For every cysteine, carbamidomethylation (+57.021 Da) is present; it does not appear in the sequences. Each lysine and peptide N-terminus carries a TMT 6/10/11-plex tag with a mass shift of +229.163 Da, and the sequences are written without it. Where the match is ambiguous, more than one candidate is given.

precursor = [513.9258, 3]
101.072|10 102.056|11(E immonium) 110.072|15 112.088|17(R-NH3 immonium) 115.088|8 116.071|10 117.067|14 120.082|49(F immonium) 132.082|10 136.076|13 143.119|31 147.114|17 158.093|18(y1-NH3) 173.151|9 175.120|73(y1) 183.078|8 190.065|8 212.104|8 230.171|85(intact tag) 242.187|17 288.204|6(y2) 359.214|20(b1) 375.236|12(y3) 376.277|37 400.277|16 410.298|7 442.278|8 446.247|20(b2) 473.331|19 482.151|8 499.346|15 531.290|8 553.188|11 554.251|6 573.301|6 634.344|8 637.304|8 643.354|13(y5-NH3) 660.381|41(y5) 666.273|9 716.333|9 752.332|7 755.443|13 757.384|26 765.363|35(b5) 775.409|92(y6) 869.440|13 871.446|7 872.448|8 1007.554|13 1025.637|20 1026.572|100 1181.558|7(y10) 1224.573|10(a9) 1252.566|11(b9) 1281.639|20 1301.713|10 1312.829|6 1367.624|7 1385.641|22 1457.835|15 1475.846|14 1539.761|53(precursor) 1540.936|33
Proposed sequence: ESFGDDRESIR
Estimated confidence: 0.99
Modified residues: only the fixed ones; Monoisotopic mass: 1538.7528 Da; Explained intensity: 45%; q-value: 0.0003; Source protein: Methylenetetrahydrofolate reductase (metF, Q0KF23); Protein's organism: Cupriavidus necator; Order not fixed by the main ion series: F3-D5, R7-E8

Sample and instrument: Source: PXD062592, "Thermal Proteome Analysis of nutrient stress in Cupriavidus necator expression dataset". The sample was sourced from Cupriavidus necator H16. The sample: strain: H16; material: cells. Digest: trypsin. The data come from Q Exactive. Note that fragments of known charge are reported as if singly charged.